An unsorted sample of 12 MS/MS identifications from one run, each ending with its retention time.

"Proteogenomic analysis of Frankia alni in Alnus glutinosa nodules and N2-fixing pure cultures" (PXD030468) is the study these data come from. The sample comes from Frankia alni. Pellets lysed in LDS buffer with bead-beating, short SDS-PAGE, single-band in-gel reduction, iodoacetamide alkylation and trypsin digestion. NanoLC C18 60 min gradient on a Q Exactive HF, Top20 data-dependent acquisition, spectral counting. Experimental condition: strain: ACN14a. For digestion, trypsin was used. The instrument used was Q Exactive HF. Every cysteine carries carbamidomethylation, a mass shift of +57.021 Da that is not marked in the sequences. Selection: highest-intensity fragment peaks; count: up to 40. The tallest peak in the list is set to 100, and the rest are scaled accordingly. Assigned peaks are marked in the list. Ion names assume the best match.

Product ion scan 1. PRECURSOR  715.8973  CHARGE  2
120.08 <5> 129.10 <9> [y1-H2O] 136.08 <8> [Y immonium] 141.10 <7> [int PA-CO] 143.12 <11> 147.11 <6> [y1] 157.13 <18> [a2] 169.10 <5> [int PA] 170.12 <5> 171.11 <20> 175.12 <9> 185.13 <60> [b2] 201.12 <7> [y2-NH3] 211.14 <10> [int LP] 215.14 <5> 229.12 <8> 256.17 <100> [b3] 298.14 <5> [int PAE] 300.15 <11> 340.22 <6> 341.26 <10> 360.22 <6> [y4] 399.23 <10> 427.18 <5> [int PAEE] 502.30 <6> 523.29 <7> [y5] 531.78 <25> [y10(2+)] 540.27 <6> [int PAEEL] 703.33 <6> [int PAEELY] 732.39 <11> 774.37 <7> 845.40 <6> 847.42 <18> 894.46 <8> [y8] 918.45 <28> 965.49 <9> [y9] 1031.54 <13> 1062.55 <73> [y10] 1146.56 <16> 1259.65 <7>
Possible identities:
1) LAALPAEELYAAAK [0.99]
Recorded at 53.3 min

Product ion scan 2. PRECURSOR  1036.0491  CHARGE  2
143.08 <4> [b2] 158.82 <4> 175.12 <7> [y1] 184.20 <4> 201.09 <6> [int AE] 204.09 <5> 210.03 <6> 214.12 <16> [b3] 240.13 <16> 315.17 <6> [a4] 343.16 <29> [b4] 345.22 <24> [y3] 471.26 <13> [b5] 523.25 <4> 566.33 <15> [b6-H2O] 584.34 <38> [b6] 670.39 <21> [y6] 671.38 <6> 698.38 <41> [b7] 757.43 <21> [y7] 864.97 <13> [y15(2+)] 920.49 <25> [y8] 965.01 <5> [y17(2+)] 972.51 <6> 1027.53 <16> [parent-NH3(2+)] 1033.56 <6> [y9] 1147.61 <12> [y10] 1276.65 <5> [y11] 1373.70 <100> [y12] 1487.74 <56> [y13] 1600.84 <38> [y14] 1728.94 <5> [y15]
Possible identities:
1) AAAEKINPENLYSPLDAVR [0.99]
Recorded at 48.7 min

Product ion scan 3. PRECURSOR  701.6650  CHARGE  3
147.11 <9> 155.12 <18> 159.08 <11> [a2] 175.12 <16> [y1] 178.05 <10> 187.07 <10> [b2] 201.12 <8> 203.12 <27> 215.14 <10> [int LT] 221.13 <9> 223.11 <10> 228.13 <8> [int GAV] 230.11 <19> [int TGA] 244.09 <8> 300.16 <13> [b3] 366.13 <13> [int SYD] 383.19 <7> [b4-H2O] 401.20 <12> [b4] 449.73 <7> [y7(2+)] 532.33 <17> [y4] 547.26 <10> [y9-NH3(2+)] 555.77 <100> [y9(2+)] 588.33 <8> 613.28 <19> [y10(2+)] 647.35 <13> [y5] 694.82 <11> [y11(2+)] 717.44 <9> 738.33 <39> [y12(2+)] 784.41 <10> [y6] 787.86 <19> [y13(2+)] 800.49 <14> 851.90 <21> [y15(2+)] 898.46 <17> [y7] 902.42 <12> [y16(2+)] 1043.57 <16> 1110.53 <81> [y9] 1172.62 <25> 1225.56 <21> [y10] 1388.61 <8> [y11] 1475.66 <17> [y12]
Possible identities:
1) ADLTGAVSYDPDNHDLMIR [0.99]
Recorded at 49.5 min

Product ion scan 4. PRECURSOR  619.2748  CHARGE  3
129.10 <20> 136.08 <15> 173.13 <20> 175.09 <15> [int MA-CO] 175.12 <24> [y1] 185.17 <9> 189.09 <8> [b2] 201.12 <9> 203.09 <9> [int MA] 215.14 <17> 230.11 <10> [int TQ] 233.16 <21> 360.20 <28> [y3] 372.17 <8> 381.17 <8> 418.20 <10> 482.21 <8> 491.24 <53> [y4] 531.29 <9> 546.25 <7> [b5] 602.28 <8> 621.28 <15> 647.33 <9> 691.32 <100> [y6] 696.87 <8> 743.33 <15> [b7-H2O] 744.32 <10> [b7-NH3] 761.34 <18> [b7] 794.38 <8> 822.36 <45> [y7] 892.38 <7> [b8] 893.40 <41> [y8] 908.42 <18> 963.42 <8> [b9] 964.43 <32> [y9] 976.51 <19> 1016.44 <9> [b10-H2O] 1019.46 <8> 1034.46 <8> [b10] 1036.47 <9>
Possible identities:
1) STTQQNTMAAMAEMGQR [0.99]
Recorded at 40.3 min

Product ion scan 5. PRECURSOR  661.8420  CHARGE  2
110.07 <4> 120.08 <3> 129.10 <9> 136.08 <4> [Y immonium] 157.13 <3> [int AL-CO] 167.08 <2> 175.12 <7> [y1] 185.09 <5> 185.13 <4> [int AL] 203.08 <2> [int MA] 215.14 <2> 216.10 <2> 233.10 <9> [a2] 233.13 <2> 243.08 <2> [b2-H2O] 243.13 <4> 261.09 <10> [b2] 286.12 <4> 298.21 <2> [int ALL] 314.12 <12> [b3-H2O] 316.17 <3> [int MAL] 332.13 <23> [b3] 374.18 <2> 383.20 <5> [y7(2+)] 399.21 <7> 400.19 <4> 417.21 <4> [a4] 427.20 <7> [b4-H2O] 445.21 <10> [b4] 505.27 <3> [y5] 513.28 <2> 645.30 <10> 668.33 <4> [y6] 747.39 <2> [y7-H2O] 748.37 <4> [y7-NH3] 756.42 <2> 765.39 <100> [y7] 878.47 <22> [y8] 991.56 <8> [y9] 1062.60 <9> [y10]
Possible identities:
1) EMALLPYTASAR [0.99]
Recorded at 49.9 min

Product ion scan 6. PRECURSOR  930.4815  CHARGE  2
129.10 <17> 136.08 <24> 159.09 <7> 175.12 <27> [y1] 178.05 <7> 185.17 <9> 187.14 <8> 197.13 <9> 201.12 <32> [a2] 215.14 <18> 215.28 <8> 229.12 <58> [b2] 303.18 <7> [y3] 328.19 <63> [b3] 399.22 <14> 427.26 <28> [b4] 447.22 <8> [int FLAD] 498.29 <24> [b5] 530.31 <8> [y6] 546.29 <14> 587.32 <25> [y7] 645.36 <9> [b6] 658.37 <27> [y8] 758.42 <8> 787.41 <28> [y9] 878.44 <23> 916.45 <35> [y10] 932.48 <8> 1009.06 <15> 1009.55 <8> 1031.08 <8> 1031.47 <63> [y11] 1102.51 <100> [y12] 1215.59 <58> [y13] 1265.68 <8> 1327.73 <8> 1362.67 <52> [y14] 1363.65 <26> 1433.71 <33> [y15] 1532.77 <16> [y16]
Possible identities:
1) DLVVAFLADEEAGGGLGAR [0.99]
Recorded at 62.2 min

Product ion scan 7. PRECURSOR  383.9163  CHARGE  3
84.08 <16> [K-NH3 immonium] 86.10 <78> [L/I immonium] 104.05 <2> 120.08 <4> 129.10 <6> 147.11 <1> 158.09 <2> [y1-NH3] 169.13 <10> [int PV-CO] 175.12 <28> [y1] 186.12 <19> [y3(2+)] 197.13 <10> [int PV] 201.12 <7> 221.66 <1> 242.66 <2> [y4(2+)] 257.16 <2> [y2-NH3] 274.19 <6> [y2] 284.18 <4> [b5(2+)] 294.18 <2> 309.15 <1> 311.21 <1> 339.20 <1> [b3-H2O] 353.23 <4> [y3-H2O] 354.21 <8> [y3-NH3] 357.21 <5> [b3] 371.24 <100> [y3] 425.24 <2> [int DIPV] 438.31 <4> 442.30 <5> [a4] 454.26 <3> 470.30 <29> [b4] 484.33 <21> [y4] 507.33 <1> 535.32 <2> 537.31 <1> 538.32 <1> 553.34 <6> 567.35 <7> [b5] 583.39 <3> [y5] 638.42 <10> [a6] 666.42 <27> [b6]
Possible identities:
1) KLDIPVIPVR [0.99]
Recorded at 46.3 min

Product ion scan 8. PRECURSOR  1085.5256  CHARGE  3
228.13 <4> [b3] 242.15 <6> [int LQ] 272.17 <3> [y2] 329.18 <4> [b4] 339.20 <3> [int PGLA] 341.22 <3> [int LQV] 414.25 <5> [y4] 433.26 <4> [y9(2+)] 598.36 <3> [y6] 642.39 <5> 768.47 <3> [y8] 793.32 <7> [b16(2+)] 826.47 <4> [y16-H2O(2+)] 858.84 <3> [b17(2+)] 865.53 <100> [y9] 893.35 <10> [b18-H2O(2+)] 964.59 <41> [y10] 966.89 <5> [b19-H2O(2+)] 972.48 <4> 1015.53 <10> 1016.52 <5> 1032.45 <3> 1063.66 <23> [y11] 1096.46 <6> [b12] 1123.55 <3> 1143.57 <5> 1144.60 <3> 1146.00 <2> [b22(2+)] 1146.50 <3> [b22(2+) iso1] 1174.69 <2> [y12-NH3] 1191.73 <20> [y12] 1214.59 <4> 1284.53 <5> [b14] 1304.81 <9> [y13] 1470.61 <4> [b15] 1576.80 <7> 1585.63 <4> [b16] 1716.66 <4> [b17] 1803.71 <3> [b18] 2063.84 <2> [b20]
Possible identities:
1) AGVTGEDGASHNGMWDMSFLQVVPGLAIAAPR [0.99]
Recorded at 62.5 min

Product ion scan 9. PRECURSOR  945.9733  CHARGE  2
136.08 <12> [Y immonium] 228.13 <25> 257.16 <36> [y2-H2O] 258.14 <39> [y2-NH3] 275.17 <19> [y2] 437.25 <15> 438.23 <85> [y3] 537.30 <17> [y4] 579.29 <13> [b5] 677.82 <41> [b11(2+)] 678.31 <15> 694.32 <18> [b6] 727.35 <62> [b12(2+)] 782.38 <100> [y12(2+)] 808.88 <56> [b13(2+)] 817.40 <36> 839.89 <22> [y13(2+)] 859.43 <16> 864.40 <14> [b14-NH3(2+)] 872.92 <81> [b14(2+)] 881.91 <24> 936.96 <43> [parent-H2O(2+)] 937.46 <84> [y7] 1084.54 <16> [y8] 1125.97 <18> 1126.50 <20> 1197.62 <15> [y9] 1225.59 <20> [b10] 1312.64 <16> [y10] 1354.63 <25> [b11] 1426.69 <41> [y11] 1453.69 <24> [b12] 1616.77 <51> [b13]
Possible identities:
1) VLDHNDIFRDEVYQK [0.99]
Recorded at 35.2 min

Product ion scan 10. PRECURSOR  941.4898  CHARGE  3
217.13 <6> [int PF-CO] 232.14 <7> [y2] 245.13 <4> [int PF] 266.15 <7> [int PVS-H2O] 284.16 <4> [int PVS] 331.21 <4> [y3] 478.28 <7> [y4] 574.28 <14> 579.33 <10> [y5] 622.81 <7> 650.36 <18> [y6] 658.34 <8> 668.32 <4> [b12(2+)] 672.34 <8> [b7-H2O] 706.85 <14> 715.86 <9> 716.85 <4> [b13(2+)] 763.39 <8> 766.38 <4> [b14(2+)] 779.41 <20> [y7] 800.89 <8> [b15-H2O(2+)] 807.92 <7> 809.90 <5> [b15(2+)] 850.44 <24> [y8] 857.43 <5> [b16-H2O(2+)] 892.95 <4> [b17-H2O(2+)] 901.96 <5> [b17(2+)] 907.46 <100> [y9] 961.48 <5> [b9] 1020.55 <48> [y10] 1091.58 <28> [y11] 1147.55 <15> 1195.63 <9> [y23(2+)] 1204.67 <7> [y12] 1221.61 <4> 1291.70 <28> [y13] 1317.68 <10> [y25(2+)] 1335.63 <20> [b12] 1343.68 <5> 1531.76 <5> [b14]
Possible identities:
1) STPFGSLDRPYNPVSLALGAEATFVGR [0.99]
Recorded at 61.1 min

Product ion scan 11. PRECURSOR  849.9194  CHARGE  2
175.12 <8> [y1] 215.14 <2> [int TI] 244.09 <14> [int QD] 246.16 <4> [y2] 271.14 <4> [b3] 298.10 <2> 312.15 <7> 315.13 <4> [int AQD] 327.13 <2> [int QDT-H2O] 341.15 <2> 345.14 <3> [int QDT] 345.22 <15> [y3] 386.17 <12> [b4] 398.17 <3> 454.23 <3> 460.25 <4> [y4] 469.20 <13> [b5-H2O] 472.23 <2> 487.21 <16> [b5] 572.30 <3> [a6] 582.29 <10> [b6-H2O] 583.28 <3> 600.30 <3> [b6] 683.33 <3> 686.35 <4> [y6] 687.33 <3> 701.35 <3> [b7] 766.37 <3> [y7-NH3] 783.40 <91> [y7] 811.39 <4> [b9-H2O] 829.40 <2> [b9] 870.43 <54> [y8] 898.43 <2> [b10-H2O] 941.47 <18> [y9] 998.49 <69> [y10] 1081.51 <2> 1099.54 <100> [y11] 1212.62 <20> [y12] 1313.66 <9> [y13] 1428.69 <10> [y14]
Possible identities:
1) AAQDTITGASPPEDVAR [0.99]
Recorded at 32.2 min

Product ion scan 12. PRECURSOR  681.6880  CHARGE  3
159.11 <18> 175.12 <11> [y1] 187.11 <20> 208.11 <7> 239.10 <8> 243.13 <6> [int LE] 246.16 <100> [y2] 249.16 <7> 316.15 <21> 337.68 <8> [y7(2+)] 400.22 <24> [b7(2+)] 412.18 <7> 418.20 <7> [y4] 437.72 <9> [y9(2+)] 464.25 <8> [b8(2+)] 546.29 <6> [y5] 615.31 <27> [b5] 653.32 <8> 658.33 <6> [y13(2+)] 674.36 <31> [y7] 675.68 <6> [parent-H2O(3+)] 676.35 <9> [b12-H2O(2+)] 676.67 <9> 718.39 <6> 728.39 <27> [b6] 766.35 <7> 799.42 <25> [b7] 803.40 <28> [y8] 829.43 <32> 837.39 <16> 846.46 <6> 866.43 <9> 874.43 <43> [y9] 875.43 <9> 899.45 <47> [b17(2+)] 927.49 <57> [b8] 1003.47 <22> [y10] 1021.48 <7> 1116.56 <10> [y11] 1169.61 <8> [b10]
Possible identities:
1) RLETDLAQLEAEGAKGDAR [0.99]
Recorded at 37.0 min